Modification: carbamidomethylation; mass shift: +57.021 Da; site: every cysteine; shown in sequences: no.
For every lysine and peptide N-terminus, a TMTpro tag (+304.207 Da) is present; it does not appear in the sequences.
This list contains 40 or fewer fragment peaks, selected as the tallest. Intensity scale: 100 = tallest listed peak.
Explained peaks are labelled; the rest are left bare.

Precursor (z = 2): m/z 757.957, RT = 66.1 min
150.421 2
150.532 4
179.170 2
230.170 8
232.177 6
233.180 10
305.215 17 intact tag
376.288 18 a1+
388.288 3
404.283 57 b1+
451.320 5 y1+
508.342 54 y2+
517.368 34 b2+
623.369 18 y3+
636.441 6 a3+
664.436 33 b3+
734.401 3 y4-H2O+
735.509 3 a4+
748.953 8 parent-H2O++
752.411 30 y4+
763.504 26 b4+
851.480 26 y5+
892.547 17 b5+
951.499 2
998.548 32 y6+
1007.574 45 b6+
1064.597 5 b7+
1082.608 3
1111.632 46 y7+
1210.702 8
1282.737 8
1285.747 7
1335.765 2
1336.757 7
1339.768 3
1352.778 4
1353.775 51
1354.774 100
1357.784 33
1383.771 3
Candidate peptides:
#1 VLFVEDGK [0.99]
PTMs: only the fixed ones; Elemental formula: C58[13C]14H117N11[15N]4O19; Theoretical neutral mass: 1513.9001 Da; Intensity explained: 64%; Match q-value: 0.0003; Measured neutral mass: 1513.899 Da

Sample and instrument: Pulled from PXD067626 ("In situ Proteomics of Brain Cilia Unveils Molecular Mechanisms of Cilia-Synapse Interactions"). The material is from Mus musculus. Sample details: extract: streptavidin-enriched biotinylated proteins; fraction: fraction 6. Proteins were cut into peptides with trypsin. Fragmentation used: HCD.